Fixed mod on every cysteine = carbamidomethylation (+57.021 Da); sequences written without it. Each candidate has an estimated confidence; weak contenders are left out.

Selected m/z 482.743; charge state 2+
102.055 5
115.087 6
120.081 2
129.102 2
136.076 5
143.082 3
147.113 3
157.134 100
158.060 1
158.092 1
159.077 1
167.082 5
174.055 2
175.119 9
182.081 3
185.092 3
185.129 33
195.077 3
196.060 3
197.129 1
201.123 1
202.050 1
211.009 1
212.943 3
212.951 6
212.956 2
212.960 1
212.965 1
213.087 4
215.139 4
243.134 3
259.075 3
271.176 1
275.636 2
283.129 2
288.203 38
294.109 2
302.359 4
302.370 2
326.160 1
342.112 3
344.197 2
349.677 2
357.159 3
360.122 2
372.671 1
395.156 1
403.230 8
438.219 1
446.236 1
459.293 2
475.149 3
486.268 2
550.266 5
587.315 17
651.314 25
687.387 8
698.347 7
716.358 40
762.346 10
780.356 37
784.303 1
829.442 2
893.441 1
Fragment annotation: {"175.119": "y1 +R", "288.203": "y2 +L", "403.230": "y3 +D", "550.266": "y4 +M[+15.9949]", "275.636": "y4^2+", "651.314": "y5 +T", "326.160": "y5^2+", "780.356": "y6 +E", "893.441": "y7 +L", "185.129": "b2 +AL", "158.092": "y1-NH3", "271.176": "y2-NH3", "486.268": "y4-CH4SO", "587.315": "y5-CH4SO", "716.358": "y6-CH4SO", "762.346": "y6-H2O", "829.442": "y7-CH4SO", "438.219": "y7-H2O^2+", "157.134": "a2", "215.139": "internal LE-CO", "243.134": "internal LE", "102.055": "immonium E"}
Candidate peptides:
1) ALETM[+15.9949]DLR | near certain, 99%
Elemental formula: C39H69N11O15S
Monoisotopic mass: 963.4695 Da
Share of listed intensity explained: 76%
Backbone bonds with an ion: 7 of 7
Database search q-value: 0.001
From protein: Cell shape-determining protein MreB (mreB_1, A0A0C9N220)
Location: 330-337
Neutral mass: 963.471 Da

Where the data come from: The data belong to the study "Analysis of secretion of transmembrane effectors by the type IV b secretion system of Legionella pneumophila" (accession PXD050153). Organism(s): Legionella pneumophila. Proteolytic enzyme: trypsin. The instrument was Q Exactive, and the fragmentation method was HCD.